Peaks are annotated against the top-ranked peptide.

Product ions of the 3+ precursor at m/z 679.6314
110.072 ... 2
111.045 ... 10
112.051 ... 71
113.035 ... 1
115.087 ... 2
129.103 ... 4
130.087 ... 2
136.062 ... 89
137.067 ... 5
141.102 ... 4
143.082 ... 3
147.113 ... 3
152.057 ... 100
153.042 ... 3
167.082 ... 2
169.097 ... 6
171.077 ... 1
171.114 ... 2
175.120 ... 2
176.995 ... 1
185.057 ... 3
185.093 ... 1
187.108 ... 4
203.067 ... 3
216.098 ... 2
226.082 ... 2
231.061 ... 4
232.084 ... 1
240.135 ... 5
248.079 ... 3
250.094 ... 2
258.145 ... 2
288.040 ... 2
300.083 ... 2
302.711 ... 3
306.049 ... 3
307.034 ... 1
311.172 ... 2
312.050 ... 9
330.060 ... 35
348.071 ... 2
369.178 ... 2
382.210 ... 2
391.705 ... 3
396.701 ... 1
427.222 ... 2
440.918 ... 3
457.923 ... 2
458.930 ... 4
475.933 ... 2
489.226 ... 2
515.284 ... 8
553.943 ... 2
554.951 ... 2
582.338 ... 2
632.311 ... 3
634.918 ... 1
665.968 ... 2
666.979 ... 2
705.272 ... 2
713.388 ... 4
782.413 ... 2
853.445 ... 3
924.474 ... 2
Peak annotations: 515.284 -> y5, 231.061 -> b2, 129.103 -> y1-18, 713.388 -> y7, 147.113 -> y1, 853.445 -> y9-98, 203.067 -> a2, 391.705 -> y8-98(2+), 427.222 -> y9-98(2+), 130.087 -> y1-17, 782.413 -> y8-98, 258.145 -> y5(2+), 924.474 -> y10-98, 705.272 -> b7, 300.083 -> b3-18
Proposed peptide: DDSTTNAPAAAAAS(+79.97)PTPAAEK
Estimated confidence: highly likely
Chemical formula: C80H130N23O37P
Mass error: -0.6 ppm
Bonds covered: 5 of 20
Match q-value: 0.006
Source protein: PWWP domain-containing protein (crf4-3, Q7SH45)
Neutral mass: 2035.872 Da
Termini: one end was not made by the enzyme

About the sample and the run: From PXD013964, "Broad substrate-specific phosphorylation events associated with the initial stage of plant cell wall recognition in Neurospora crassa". Organism(s): Neurospora crassa. Sample conditions: strain: FGSC 2489; genotype: wild type; medium: Vogel's salts, pre-grown on 2% sucrose; treatment: D-glucose; dose: 2 mM; time: 2 minute; extract: IMAC phosphopeptide enrichment. Proteins were subjected to digestion with trypsin. Measured on Q Exactive.